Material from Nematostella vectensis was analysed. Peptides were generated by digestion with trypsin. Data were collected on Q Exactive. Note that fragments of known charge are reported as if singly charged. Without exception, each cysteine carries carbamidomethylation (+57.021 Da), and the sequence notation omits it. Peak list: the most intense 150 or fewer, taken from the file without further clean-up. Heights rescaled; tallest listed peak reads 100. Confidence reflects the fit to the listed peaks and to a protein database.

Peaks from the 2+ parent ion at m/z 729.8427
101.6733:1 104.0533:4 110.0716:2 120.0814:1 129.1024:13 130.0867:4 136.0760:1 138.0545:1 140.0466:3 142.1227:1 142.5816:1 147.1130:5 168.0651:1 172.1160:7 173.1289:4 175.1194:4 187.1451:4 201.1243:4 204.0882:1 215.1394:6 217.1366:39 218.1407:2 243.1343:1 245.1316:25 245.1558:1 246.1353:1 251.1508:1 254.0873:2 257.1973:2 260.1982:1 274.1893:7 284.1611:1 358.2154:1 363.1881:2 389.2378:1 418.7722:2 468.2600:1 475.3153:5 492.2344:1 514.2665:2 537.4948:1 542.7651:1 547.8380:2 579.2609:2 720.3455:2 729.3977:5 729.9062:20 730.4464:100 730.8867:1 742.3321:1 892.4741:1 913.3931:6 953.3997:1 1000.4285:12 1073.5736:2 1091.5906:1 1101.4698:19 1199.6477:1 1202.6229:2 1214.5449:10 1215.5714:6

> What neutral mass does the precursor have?
Evaluating 2 × (m/z − 1.00728) gives 1457.671 Da.

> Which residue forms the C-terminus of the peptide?
The residue is lysine (K).

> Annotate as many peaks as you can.
104.0533  immonium M
129.1024  y1-H2O
130.0867  y1-NH3
136.0760  immonium Y
147.1130  y1
187.1451  int. IT-CO
215.1394  int. IT
217.1366  a2
218.1407  a2 M+1
245.1316  b2
246.1353  b2 M+1
358.2154  b3
363.1881  y3
492.2344  y4
579.2609  y5
742.3321  y6
913.3931  y8
1000.4285  y9
1101.4698  y10
1214.5449  y11

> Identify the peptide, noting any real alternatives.
MIITSGNYSESEK, 99%

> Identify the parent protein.
Deoxyribonuclease TATDN1 (NEMVEDRAFT_v1g81932, A7RI60), residues 35 to 47.

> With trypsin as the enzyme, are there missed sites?
No missed sites.